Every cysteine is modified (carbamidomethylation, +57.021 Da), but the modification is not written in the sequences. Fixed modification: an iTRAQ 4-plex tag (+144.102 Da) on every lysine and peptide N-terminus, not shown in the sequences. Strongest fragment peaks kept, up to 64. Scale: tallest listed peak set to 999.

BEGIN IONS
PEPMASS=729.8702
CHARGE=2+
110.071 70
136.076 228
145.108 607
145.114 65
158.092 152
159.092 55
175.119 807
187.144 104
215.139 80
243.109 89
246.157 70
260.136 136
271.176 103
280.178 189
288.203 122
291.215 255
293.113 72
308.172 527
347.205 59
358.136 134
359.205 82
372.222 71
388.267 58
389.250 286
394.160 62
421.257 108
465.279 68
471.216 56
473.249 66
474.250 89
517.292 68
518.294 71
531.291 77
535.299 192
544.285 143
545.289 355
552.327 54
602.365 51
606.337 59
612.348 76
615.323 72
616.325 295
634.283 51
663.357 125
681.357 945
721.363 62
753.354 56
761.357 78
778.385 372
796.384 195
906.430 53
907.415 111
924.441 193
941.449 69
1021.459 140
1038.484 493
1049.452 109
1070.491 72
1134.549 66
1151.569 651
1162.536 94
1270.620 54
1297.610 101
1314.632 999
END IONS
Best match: YLNQDYETLR
Assignment confidence: 99%
Other candidates: nothing close
Calculated monoisotopic mass: 1457.7272 Da; Precursor error: -1.0 ppm; Intensity explained: 68%; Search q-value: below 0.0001; Protein match: Calpain-2 catalytic subunit (Capn2, O08529); Residues: 27-36; Neutral mass: 1457.726 Da
Interpreted peaks: 136.076 (imm Y), 145.108 (cleaved tag), 158.092 (y1-NH3), 175.119 (y1), 187.144 (int(TL-CO)), 215.139 (int(TL)), 243.109 (int(NQ)), 271.176 (y2-NH3), 280.178 (a1), 288.203 (y2), 293.113 (int(YE)), 308.172 (b1), 358.136 (int(NQD)), 372.222 (y3-NH3), 389.250 (y3), 394.160 (int(YET)), 421.257 (b2), 471.216 (int(LNQD)), 517.292 (b3-H2O), 518.294 (y4), 535.299 (b3), 663.357 (b4), 681.357 (y5), 721.363 (precursor-NH3++), 761.357 (b5-NH3), 778.385 (b5), 796.384 (y6), 906.430 (y7-H2O), 907.415 (y7-NH3), 924.441 (y7), 941.449 (b6), 1021.459 (y8-NH3), 1038.484 (y8), 1070.491 (b7), 1134.549 (y9-NH3), 1151.569 (y9)

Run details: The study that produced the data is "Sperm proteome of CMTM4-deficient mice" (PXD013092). Taxon: Mus musculus. Sample conditions: material: sperm; itraq mix: Cmtm4 knockout and wild type. Digestion: trypsin. Spectra were acquired on Q Exactive.